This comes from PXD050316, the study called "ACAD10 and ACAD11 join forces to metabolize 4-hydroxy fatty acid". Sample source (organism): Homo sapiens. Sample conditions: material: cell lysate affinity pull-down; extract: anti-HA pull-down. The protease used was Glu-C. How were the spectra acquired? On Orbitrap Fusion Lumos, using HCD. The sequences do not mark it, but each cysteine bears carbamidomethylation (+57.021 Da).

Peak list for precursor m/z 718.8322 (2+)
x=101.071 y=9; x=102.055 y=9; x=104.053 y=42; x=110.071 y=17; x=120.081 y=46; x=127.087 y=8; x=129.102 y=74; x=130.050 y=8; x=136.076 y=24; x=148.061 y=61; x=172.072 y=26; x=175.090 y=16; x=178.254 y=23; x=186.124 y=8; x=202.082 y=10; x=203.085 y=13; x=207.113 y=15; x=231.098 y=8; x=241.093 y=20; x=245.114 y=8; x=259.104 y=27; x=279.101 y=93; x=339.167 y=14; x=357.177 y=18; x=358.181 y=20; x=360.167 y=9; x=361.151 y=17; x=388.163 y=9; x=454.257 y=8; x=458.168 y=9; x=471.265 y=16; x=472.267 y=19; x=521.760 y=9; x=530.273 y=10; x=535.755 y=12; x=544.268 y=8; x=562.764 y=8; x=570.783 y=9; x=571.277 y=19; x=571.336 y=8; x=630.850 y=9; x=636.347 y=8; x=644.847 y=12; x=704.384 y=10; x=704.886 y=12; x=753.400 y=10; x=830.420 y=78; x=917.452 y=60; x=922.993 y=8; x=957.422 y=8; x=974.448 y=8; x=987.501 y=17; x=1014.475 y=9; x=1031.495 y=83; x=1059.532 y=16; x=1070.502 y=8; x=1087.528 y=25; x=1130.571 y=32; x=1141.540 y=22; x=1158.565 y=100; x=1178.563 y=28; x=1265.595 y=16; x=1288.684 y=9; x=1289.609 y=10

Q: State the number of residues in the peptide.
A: 13 residues in total.

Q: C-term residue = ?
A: E, that is, glutamate.

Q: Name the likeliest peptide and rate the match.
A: GNSFNSPRNLAME
Confidence: 99%

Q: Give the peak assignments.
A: b11 1158.57, y2 279.10, y9 1031.50, y7 830.42, y1 148.06, y8 917.45, immonium F 120.08, immonium M 104.05, a11 1130.57, y10 1178.56, b3 259.10, b2 172.07, b10 1087.53, b11-NH3 1141.54, b3-H2O 241.09, y6-H2O^2 358.18, b11-NH3^2 571.28, internal-AM-CO 175.09, y11 1265.60, a10 1059.53, internal-AM 203.09, b10-NH3^2 535.76, internal-NS 202.08, b12 1289.61, b4-H2O 388.16, b11-H2O^2 570.78, y9-NH3 1014.48, immonium E 102.06, b10^2 544.27, b10-NH3 1070.50, y1-H2O 130.05, b9-NH3 957.42, b9 974.45

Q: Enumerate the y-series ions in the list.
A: y1, y2, y7, y8, y9, y10 and y11.

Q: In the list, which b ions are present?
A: b2, b3, b9, b10, b11 and b12.